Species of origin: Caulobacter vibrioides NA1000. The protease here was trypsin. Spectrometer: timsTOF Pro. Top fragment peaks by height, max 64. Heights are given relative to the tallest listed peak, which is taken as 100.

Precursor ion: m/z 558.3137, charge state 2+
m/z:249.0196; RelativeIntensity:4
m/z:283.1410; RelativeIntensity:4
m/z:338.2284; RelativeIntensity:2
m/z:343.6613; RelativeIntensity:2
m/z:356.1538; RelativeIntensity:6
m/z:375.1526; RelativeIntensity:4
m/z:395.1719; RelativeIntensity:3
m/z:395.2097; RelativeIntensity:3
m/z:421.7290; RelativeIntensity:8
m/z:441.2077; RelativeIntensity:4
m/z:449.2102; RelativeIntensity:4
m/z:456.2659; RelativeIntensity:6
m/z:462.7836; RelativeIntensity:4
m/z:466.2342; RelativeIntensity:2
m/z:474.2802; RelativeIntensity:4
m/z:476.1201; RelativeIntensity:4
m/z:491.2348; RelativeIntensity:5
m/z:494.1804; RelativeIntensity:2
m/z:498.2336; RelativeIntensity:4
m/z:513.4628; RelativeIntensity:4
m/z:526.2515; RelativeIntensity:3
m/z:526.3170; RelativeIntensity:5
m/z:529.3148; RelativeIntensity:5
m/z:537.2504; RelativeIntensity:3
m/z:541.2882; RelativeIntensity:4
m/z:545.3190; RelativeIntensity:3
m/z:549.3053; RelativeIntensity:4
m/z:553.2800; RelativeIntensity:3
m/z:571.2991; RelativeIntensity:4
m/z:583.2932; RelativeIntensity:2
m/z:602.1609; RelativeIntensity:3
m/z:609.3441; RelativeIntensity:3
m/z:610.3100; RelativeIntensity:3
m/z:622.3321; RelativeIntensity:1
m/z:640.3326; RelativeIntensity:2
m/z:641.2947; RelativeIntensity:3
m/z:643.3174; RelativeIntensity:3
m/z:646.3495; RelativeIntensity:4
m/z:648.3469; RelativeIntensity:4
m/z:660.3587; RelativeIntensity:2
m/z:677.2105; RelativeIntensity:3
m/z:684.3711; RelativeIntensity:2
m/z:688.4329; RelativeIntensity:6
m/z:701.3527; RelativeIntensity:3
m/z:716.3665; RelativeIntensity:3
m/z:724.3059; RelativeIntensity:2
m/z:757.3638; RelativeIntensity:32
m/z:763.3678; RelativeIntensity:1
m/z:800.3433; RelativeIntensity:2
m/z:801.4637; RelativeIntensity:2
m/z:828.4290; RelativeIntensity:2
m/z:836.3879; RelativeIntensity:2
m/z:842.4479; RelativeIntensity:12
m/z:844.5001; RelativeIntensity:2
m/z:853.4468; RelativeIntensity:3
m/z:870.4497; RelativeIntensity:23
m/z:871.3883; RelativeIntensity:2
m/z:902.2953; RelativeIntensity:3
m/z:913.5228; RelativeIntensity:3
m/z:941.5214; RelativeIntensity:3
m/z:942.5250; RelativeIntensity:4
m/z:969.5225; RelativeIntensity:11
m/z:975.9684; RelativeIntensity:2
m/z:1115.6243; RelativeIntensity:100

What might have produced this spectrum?
WIRDEGIVK, probability 98%

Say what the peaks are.
b3 at 456.2659, prec-H2O²⁺ at 549.3053, b4-H2O at 553.2800, b4 at 571.2991, y6 at 660.3587, b6 at 757.3638, a7 at 842.4479, b7 at 870.4497, a8 at 941.5214, b8 at 969.5225, prec at 1115.6243

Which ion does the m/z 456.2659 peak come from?
That peak, m/z 456.2659, is b3: the first 3 residues (WIR), charge 1+.

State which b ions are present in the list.
b3, b4, b6, b7 and b8.